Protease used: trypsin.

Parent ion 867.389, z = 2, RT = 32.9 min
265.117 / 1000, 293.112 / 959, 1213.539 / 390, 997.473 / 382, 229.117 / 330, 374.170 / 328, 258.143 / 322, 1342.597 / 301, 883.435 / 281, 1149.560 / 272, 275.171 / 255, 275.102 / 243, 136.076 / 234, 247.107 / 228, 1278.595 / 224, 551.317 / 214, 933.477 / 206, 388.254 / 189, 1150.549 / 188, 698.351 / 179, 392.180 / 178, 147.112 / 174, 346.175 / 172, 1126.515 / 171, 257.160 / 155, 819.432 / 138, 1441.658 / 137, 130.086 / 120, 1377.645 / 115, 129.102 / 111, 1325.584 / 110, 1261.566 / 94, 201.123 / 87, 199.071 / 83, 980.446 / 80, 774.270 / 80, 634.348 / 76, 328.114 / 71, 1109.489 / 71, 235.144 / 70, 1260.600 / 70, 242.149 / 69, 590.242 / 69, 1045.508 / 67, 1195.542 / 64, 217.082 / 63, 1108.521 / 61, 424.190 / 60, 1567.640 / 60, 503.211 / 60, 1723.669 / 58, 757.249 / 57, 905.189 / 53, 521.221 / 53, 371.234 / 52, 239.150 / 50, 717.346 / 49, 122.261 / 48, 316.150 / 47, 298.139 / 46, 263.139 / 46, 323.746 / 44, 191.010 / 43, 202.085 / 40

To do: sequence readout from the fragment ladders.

Given a precursor m/z of 867.389 and a charge of 2+, the neutral mass equals 1732.763 Da.

y fragments, read from the C-terminus, starting with one water and one proton (19.018):
y1 147.112: +128.094 = K
y2 275.171: +128.059 = Q
y3 388.254: +113.083 = L/I
y4 551.317: +163.063 = Y
y5 698.351: +147.034 = M(+15.99)
y7 883.435: +185.084 = a mass that would fit A + N, or G + Q
y8 997.473: +114.038 = N
y9 1126.515: +129.042 = E
y10 1213.539: +87.024 = S
y11 1342.597: +129.058 = E
y12 1441.658: +99.061 = V
MH+ minus the last y ion: 292.11 = a mass that would fit E + Y

The b ladder begins at 1.007 (a proton) and is read from the N-terminus:
b2 293.112: +292.105 = a mass that would fit E + Y
b3 392.180: +99.068 = V
b4 521.221: +129.041 = E

So far the sequence reads (292.105 Da)VESEN(185.084 Da)M[Oxidation]YLQK, with masses in place of the unread parts. Mass does not tell L from I, so L stands for either.

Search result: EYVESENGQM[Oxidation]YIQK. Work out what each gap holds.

- EY: calculated 292.106, observed 292.105
- GQ: calculated 185.080, observed 185.084
Peptide mass: 1732.761 Da (calculated).

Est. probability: 99%
Marked peaks: y1 +K = 147.11; y2 +Q = 275.17; y3 +I = 388.25; y4 +Y = 551.32; y5 +M[Oxidation] = 698.35; y7 +GQ = 883.44; y8 +N = 997.47; y9 +E = 1126.52; y10 +S = 1213.54; y11 +E = 1342.60; y12 +V = 1441.66; b2 +EY = 293.11; b3 +V = 392.18; b4 +E = 521.22; y1-H2O = 129.10; y1-NH3 = 130.09; y2-H2O = 257.16; y2-NH3 = 258.14; y7-CH4SO = 819.43; y8-CH4SO = 933.48; y8-NH3 = 980.45; y9-NH3 = 1109.49; y10-H2O = 1195.54; y11-CH4SO = 1278.60; b2-H2O = 275.10; b3-H2O = 374.17; b4-H2O = 503.21; b5-H2O = 590.24; a2 = 265.12; ES-H2O internal = 199.07; VE-CO internal = 201.12; ES internal = 217.08; VE internal = 229.12; YV-CO internal = 235.14; IQ internal = 242.15; YV internal = 263.14; VES-H2O internal = 298.14; VES internal = 316.15; M[Oxidation]YI internal = 424.19; immonium Y = 136.08